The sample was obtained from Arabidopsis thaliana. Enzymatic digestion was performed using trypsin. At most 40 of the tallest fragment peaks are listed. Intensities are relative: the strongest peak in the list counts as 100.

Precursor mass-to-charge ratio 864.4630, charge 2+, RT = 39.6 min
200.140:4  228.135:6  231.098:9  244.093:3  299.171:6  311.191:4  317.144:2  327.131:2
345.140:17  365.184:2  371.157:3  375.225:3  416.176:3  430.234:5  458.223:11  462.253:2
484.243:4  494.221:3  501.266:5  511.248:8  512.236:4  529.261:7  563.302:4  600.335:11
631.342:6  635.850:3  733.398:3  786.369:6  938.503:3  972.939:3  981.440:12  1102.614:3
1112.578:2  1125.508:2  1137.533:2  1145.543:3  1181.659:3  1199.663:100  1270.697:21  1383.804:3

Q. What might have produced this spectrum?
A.
* TENLAPAGLGAGLTSLDK - 0.99

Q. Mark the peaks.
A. {"y13": 1199.663, "y14": 1270.697, "b3": 345.140, "b4": 458.223, "y13^2+": 600.335, "b2": 231.098, "b5-H2O": 511.248, "b5": 529.261, "int NL": 228.135, "int NLA": 299.171, "a5": 501.266, "y5": 563.302, "b5-NH3": 512.236, "int NL-CO": 200.140, "int EN": 244.093, "y7": 733.398, "y13-H2O": 1181.659, "y14^2+": 635.850, "y3": 375.225, "y12": 1102.614, "y15": 1383.804, "y4": 462.253, "a3": 317.144, "b3-H2O": 327.131}

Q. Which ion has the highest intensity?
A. The m/z 1199.663 peak is y13, meaning the last 13 residues (PAGLGAGLTSLDK), charge 1+.

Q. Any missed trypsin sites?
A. None present.

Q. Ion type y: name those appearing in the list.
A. y3, y4, y5, y7, y12, y13, y14 and y15.

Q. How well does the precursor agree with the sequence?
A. Error +0.8 ppm vs. calculated m/z 864.4623.